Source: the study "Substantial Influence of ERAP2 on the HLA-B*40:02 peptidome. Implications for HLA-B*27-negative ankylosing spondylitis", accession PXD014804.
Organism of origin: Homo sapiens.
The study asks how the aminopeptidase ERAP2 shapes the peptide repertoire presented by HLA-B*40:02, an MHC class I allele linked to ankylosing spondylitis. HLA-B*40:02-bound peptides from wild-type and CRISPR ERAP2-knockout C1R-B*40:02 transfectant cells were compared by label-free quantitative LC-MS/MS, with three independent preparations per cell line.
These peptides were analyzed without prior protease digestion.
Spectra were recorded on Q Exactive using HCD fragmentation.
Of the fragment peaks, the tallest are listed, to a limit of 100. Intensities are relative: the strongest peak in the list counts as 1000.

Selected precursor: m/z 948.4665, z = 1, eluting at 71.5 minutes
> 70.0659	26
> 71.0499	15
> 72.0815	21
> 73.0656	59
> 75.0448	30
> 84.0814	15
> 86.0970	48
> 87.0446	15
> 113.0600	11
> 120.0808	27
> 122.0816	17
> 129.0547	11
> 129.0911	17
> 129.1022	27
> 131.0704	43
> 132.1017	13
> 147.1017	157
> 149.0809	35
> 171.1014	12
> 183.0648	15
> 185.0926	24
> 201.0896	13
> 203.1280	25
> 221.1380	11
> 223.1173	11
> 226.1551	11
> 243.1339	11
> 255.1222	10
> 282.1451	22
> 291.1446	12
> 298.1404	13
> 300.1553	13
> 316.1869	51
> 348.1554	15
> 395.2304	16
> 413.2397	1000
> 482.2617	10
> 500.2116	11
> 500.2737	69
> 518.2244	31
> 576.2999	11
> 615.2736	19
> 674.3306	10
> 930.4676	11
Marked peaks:
70.07 imm(P)
86.10 imm(L/I)
120.08 imm(F)
132.10 y1
185.09 int SP
201.09 b2
282.15 int SPP
316.19 y3
348.16 b3
395.23 y4-H2O
413.24 y4
482.26 y5-H2O
500.27 y5
518.22 b5-H2O
615.27 b6-H2O
Putative peptide: AEFTSPPSL 0.99
Modified residues: none
Chemical formula: C43H65N9O15
Monoisotopic mass: 947.4600 Da
Precursor mass error: -0.8 ppm
Matched intensity: 68%
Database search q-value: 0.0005
Observed mass: 947.459 Da
Residues whose order the peaks leave open: A1-E2, P7-S8